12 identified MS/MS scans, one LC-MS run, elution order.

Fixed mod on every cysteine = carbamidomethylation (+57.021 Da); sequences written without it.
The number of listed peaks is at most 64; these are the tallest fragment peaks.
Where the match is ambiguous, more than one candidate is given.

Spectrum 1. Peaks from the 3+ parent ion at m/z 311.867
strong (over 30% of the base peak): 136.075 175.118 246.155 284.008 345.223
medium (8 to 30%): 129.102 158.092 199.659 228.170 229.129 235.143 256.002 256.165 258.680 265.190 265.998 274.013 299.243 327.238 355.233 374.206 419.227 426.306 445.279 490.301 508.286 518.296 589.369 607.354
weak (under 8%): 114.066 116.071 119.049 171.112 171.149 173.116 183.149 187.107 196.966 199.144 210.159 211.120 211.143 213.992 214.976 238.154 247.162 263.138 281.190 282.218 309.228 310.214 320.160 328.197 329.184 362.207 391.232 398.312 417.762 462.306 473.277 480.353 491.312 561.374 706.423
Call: VKVVYVAR, probability 99%
Labelled peaks:
* 136.075 = imm(Y)
* 158.092 = y1-NH3
* 171.112 = int VA
* 171.149 = int VV-CO
* 173.116 = y3++
* 175.118 = y1
* 199.144 = int VV
* 210.159 = b2-H2O
* 211.143 = b2-NH3
* 228.170 = b2
* 229.129 = y2-NH3
* 235.143 = int VY-CO
* 246.155 = y2
* 263.138 = int VY
* 299.243 = a3
* 309.228 = b3-H2O
* 310.214 = b3-NH3
* 327.238 = b3
* 328.197 = y3-NH3
* 345.223 = y3
* 362.207 = int VVY
* 398.312 = a4
* 417.762 = y7++
* 426.306 = b4
* 490.301 = int KVVY
* 508.286 = y4
* 561.374 = a5
* 589.369 = b5
* 607.354 = y5
* 706.423 = y6

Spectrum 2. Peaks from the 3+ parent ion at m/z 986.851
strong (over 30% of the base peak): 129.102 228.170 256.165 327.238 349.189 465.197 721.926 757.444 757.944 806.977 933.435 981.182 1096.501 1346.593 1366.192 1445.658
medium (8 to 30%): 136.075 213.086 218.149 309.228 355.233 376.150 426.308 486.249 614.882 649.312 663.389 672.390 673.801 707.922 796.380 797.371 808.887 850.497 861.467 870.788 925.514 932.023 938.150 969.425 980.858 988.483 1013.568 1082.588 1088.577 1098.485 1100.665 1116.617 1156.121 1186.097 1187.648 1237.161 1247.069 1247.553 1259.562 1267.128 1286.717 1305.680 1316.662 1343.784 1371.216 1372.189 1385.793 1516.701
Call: VKVVYVARNAKDVAVSYYHFYHMAK, probability 99%
Labelled peaks:
* 129.102 = y1-H2O
* 136.075 = imm(Y)
* 218.149 = y2
* 228.170 = b2
* 309.228 = b3-H2O
* 327.238 = b3
* 349.189 = y3
* 426.308 = b4
* 486.249 = y4
* 614.882 = b11++
* 649.312 = y5
* 663.389 = b12-H2O++
* 672.390 = b12++
* 673.801 = y10++
* 721.926 = b13++
* 757.444 = b14++
* 757.944 = b14++ M+1
* 796.380 = y6
* 806.977 = b15++
* 850.497 = b16++
* 932.023 = b17++
* 933.435 = y7
* 980.858 = p-H2O+++
* 981.182 = p-NH3+++
* 1013.568 = b18++
* 1096.501 = y8
* 1100.665 = b10
* 1237.161 = b21++
* 1259.562 = y9
* 1267.128 = y21++
* 1305.680 = b22++
* 1316.662 = y22++
* 1343.784 = b12
* 1346.593 = y10
* 1366.192 = y23++
* 1371.216 = b23++
* 1445.658 = y11
* 1516.701 = y12

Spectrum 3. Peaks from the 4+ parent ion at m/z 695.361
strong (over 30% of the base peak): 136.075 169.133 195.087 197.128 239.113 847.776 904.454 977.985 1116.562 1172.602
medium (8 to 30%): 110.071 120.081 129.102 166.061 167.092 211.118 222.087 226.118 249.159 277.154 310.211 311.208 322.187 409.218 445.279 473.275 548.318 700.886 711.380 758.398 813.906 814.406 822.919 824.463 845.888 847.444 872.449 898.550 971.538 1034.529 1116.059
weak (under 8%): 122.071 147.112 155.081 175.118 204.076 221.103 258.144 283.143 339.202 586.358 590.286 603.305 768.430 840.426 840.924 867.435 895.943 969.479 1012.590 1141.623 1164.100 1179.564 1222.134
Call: THPVLYLFYEDMKENPKREIQK, probability 99%
Labelled peaks:
* 110.071 = imm(H)
* 120.081 = imm(F)
* 129.102 = y1-H2O
* 136.075 = imm(Y)
* 147.112 = y1
* 169.133 = int PV-CO
* 197.128 = int PV
* 211.118 = a2
* 221.103 = b2-H2O
* 239.113 = b2
* 249.159 = int LY-CO
* 258.144 = y2-NH3
* 277.154 = int LY
* 310.211 = int PVL
* 473.275 = int PVLY
* 548.318 = b5
* 586.358 = int PVLYL
* 603.305 = y14+++
* 700.886 = y11++
* 711.380 = b6
* 758.398 = y12++
* 814.406 = y13-NH3++
* 822.919 = y13++
* 824.463 = b7
* 847.444 = y20+++
* 847.776 = y20+++ M+1
* 895.943 = y14-NH3++
* 898.550 = y7
* 904.454 = y14++
* 969.479 = y15-NH3++
* 971.538 = b8
* 977.985 = y15++
* 1012.590 = y8
* 1034.529 = y16++
* 1116.059 = y17++
* 1116.562 = y17++ M+1
* 1141.623 = y9
* 1172.602 = y18++
* 1222.134 = y19++

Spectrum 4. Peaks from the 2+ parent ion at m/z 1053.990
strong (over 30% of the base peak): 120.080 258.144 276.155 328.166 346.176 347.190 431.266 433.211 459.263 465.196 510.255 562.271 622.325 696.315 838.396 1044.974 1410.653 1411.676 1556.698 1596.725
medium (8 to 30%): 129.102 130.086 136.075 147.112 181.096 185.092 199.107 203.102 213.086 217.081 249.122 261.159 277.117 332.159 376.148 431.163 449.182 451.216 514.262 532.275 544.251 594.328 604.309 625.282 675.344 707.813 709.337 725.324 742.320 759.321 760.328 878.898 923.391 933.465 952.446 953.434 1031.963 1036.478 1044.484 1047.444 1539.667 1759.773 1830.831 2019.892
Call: TTFTVAQNERFDADYAEK at M+1, probability 90%
Labelled peaks:
* 120.080 = imm(F)
* 129.102 = y1-H2O
* 130.086 = y1-NH3
* 136.075 = imm(Y)
* 147.112 = y1
* 185.092 = b2-H2O
* 203.102 = b2
* 249.122 = int TF
* 258.144 = y2-H2O
* 276.155 = y2
* 332.159 = b3-H2O
* 347.190 = y3
* 433.211 = b4-H2O
* 451.216 = b4
* 510.255 = y4
* 532.275 = b5-H2O
* 625.282 = y5
* 696.315 = y6
* 878.898 = y15++
* 952.446 = y16++
* 1044.484 = p-H2O++
* 1044.974 = p-NH3++
* 1410.653 = b12
* 1539.667 = y13-NH3
* 1556.698 = y13
* 1596.725 = b14
* 1759.773 = b15
* 1830.831 = b16

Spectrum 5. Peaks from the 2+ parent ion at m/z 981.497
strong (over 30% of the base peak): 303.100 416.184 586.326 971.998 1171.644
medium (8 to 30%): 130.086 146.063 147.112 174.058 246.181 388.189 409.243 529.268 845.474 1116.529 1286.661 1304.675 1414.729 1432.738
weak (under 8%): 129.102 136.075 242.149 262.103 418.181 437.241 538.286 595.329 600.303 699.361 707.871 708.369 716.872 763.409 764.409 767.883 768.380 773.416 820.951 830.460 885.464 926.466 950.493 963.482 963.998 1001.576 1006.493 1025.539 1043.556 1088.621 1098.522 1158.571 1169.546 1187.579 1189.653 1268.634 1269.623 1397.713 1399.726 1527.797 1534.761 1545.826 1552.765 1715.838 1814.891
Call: [Carbamyl]-MELIQDTSRPPLEYVK, probability 99%
Labelled peaks:
* 129.102 = y1-H2O
* 130.086 = y1-NH3
* 136.075 = imm(Y)
* 147.112 = y1
* 246.181 = y2
* 409.243 = y3
* 437.241 = int PPLE
* 538.286 = y4
* 586.326 = y10-H2O++
* 595.329 = y10++
* 600.303 = int PPLEY
* 707.871 = y12-H2O++
* 708.369 = y12-H2O++ M+1
* 716.872 = y12++
* 764.409 = y13-H2O++
* 768.380 = b13-H2O++
* 773.416 = y13++
* 820.951 = y14-H2O++
* 845.474 = y7
* 1001.576 = y8
* 1171.644 = y10-H2O
* 1189.653 = y10
* 1286.661 = y11-H2O
* 1304.675 = y11
* 1414.729 = y12-H2O
* 1432.738 = y12
* 1545.826 = y13

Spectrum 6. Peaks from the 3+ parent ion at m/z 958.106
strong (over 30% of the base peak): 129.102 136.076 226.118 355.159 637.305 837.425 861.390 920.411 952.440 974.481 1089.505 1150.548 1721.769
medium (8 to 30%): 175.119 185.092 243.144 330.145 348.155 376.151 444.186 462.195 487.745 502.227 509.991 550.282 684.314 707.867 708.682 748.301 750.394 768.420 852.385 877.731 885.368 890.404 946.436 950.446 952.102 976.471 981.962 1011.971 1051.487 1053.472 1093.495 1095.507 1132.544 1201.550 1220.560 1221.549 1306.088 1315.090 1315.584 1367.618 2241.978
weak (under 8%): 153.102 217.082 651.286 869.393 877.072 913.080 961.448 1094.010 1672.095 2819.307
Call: KNPMTNYTTVPQEFMDHSISPFMR at M+1, probability 90%
Labelled peaks:
* 136.076 = imm(Y)
* 175.119 = y1
* 185.092 = int SP
* 226.118 = b2-NH3
* 243.144 = b2
* 330.145 = int PMT
* 355.159 = int PQE
* 444.186 = int NPMT
* 487.745 = y8++
* 502.227 = int PQEF
* 550.282 = y4
* 637.305 = y5
* 684.314 = y11++
* 750.394 = y6
* 837.425 = y7
* 852.385 = y14-H2O++
* 861.390 = y14++
* 950.446 = b8
* 952.102 = p-NH3+++
* 952.440 = y16-H2O++
* 961.448 = y16++
* 974.481 = y8
* 1011.971 = y17++
* 1051.487 = b9
* 1089.505 = y9
* 1093.495 = y18++
* 1132.544 = b10-H2O
* 1150.548 = b10
* 1201.550 = b21-NH3++
* 1220.560 = y10
* 1306.088 = y22-H2O++
* 1315.090 = y22++
* 1315.584 = y22++ M+1
* 1367.618 = y11
* 1721.769 = y14

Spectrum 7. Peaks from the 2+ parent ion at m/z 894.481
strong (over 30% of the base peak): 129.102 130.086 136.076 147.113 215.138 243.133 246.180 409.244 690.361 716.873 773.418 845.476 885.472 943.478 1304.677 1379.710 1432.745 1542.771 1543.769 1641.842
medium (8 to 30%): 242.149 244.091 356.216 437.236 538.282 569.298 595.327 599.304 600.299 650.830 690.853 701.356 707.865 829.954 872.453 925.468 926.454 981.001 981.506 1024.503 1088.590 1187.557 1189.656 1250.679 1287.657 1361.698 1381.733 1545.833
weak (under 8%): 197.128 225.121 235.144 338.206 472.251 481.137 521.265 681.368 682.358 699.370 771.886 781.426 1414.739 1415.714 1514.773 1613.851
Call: ELIQDTSRPPLEYVK, probability 99%
Labelled peaks:
* 129.102 = y1-H2O
* 130.086 = y1-NH3
* 136.076 = imm(Y)
* 147.113 = y1
* 215.138 = a2
* 225.121 = b2-H2O
* 242.149 = int IQ
* 243.133 = b2
* 244.091 = int QD
* 246.180 = y2
* 338.206 = b3-H2O
* 356.216 = b3
* 409.244 = y3
* 437.236 = int PPLE
* 472.251 = b8++
* 521.265 = y4-NH3
* 538.282 = y4
* 569.298 = b10++
* 595.327 = y10++
* 599.304 = b5
* 600.299 = int PPLEY
* 690.361 = b12++
* 699.370 = int PPLEYV
* 707.865 = y12-H2O++
* 716.873 = y12++
* 771.886 = b13++
* 773.418 = y13++
* 829.954 = y14++
* 845.476 = y7
* 885.472 = p-H2O++
* 925.468 = b8-H2O
* 926.454 = b8-NH3
* 943.478 = b8
* 1088.590 = y9
* 1189.656 = y10
* 1250.679 = b11
* 1287.657 = y11-NH3
* 1304.677 = y11
* 1361.698 = b12-H2O
* 1379.710 = b12
* 1414.739 = y12-H2O
* 1415.714 = y12-NH3
* 1432.745 = y12
* 1514.773 = a13
* 1542.771 = b13
* 1543.769 = b13 M+1
* 1545.833 = y13
* 1613.851 = a14
* 1641.842 = b14

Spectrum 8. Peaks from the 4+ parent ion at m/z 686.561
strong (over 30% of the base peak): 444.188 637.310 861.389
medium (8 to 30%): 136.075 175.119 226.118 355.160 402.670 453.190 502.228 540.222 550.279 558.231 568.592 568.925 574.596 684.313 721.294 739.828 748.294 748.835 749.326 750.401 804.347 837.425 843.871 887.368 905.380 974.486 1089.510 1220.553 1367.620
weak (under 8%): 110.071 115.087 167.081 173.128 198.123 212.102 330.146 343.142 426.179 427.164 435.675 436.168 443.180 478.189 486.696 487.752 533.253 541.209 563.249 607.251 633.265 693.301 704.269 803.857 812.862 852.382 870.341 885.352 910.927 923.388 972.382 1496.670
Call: NPMTNYTTVPQEFMDHSISPFMR, probability 99%
Labelled peaks:
* 110.071 = imm(H)
* 136.075 = imm(Y)
* 175.119 = y1
* 198.123 = int PQ-CO
* 212.102 = b2
* 226.118 = int PQ
* 330.146 = int PMT
* 343.142 = b3
* 355.160 = int PQE
* 426.179 = b4-H2O
* 427.164 = b4-NH3
* 444.188 = b4
* 502.228 = int PQEF
* 533.253 = y4-NH3
* 540.222 = b5-H2O
* 541.209 = b5-NH3
* 550.279 = y4
* 558.231 = b5
* 574.596 = y14+++
* 607.251 = int PMTNY
* 633.265 = int PQEFM
* 637.310 = y5
* 684.313 = y11++
* 693.301 = a6
* 704.269 = b6-NH3
* 721.294 = b6
* 739.828 = y12-H2O++
* 748.294 = int PQEFMD
* 748.835 = y12++
* 750.401 = y6
* 803.857 = y13-H2O++
* 812.862 = y13++
* 837.425 = y7
* 852.382 = y14-H2O++
* 861.389 = y14++
* 905.380 = b8-H2O
* 910.927 = y15++
* 923.388 = b8
* 974.486 = y8
* 1089.510 = y9
* 1220.553 = y10
* 1367.620 = y11
* 1496.670 = y12

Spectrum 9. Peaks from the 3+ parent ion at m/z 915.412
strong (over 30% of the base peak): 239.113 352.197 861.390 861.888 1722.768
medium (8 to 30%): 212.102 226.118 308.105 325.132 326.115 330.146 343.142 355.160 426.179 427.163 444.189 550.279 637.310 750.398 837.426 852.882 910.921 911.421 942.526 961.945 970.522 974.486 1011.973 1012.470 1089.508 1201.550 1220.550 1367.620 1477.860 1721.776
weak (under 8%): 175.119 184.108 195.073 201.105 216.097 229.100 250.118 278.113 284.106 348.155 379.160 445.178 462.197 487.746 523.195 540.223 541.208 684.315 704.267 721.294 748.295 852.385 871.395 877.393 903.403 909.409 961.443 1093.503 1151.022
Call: NPMTNYTTVPQEFMDHSISPFMR at M+1, probability 90%
Labelled peaks:
* 175.119 = y1
* 184.108 = a2
* 195.073 = b2-NH3
* 201.105 = int PM-CO
* 212.102 = b2
* 216.097 = int TN
* 226.118 = int PQ
* 229.100 = int PM
* 250.118 = int NY-CO
* 278.113 = int NY
* 325.132 = b3-H2O
* 326.115 = b3-NH3
* 330.146 = int PMT
* 343.142 = b3
* 355.160 = int PQE
* 379.160 = int TNY
* 426.179 = b4-H2O
* 427.163 = b4-NH3
* 444.189 = b4
* 487.746 = y8++
* 540.223 = b5-H2O
* 541.208 = b5-NH3
* 550.279 = y4
* 637.310 = y5
* 684.315 = y11++
* 704.267 = b6-NH3
* 721.294 = b6
* 748.295 = int PQEFMD
* 750.398 = y6
* 837.426 = y7
* 852.385 = y14-H2O++
* 852.882 = y14-NH3++
* 861.390 = y14++
* 861.888 = y14++ M+1
* 909.409 = p-NH3+++
* 910.921 = y15++
* 911.421 = y15++ M+1
* 961.443 = y16++
* 961.945 = y16++ M+1
* 974.486 = y8
* 1011.973 = y17++
* 1012.470 = y17++ M+1
* 1089.508 = y9
* 1093.503 = y18++
* 1220.550 = y10
* 1367.620 = y11
* 1721.776 = y14
* 1722.768 = y14 M+1

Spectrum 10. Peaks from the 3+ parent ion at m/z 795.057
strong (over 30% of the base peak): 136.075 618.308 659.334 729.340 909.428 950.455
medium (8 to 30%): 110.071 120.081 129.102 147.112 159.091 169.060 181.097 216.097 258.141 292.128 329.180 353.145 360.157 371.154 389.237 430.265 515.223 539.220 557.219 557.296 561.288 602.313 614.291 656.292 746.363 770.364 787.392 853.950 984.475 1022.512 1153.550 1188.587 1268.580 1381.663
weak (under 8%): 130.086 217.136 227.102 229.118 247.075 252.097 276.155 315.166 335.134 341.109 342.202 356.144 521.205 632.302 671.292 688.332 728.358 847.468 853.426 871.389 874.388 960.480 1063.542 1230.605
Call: [Acetyl]-SGTTWVSQILDMIYQGGDLEK, probability 90%
Labelled peaks:
* 129.102 = y1-H2O
* 130.086 = y1-NH3
* 136.075 = imm(Y)
* 147.112 = y1
* 159.091 = imm(W)
* 169.060 = b2-H2O
* 216.097 = int SQ
* 229.118 = int LD
* 247.075 = int DM
* 258.141 = y2-H2O
* 276.155 = y2
* 292.128 = int YQ
* 315.166 = int VSQ
* 329.180 = int SQI
* 342.202 = int ILD
* 360.157 = int LDM
* 371.154 = b4-H2O
* 389.237 = y3
* 561.288 = y5
* 618.308 = y6
* 728.358 = y7-H2O
* 729.340 = y7-NH3
* 746.363 = y7
* 871.389 = b8-H2O
* 909.428 = y8
* 984.475 = b9-H2O
* 1022.512 = y9
* 1153.550 = y10
* 1230.605 = b11
* 1268.580 = y11
* 1381.663 = y12

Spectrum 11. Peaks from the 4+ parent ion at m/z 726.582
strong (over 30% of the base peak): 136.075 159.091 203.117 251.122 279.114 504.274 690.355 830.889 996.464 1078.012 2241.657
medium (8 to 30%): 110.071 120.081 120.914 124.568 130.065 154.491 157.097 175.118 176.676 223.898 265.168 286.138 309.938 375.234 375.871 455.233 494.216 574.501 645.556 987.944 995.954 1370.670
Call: FMVGEVSYGSWYQHVQEWWELSR, probability 90%
Labelled peaks:
* 110.071 = imm(H)
* 120.081 = imm(F)
* 136.075 = imm(Y)
* 157.097 = int VG
* 159.091 = imm(W)
* 175.118 = y1
* 251.122 = a2
* 279.114 = b2
* 286.138 = int VGE
* 375.234 = y3
* 504.274 = y4
* 690.355 = y5
* 830.889 = y12++
* 995.954 = y15++
* 996.464 = y15++ M+1

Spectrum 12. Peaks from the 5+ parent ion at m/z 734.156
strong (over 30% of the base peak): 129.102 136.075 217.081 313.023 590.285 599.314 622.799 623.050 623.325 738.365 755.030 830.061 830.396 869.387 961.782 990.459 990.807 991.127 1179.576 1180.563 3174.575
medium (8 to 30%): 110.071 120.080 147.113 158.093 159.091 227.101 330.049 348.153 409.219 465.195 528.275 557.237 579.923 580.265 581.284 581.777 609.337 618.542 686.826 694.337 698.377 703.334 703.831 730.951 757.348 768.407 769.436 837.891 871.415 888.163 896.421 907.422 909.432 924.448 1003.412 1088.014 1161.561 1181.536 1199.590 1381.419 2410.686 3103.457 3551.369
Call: NAKDVAVSYYHFYHMAKVHPEPGTWDSFLEK, probability 90%
Labelled peaks:
* 110.071 = imm(H)
* 120.080 = imm(F)
* 129.102 = y1-H2O
* 136.075 = imm(Y)
* 147.113 = y1
* 158.093 = a2
* 159.091 = imm(W)
* 528.275 = b5
* 557.237 = int PGTWD
* 581.284 = y10-H2O++
* 581.777 = y10-NH3++
* 590.285 = y10++
* 599.314 = b6
* 694.337 = y12-H2O++
* 698.377 = b7
* 703.334 = y12++
* 703.831 = y12++ M+1
* 738.365 = y6
* 830.061 = b21+++
* 830.396 = b21+++ M+1
* 907.422 = y7-NH3
* 924.448 = y7
* 990.459 = y24+++
* 1161.561 = y10-H2O
* 1179.576 = y10

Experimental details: The material is from Homo sapiens. Enzyme used for proteolysis: trypsin. Fragmentation | HCD.